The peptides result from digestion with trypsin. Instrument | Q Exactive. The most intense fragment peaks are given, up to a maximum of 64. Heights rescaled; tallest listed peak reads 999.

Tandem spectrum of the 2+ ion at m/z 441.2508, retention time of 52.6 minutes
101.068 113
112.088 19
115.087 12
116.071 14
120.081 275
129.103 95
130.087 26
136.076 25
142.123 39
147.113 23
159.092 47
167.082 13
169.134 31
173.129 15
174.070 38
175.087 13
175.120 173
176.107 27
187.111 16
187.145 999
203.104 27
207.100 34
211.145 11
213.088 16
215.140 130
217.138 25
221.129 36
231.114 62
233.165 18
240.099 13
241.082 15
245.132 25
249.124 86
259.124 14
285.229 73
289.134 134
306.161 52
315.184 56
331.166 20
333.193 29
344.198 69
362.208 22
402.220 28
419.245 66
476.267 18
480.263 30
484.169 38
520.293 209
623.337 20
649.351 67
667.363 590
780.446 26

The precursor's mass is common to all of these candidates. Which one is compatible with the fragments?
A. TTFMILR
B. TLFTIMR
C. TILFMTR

B, sequence TLFTIMR.

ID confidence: 99%
Peak identities: {"y1 +R": 175.120, "y2 +M": 306.161, "y3 +I": 419.245, "y4 +T": 520.293, "y5 +F": 667.363, "y6 +L": 780.446, "b2 +TL": 215.140, "b3 +F": 362.208, "y2-17": 289.134, "y3-17": 402.220, "y5-18": 649.351, "b3-18": 344.198, "a2": 187.145, "int IM-28": 217.138, "int FT-28": 221.129, "int FT-18": 231.114, "int IM": 245.132, "int FT": 249.124, "imm. R-17": 112.088, "imm. F": 120.081}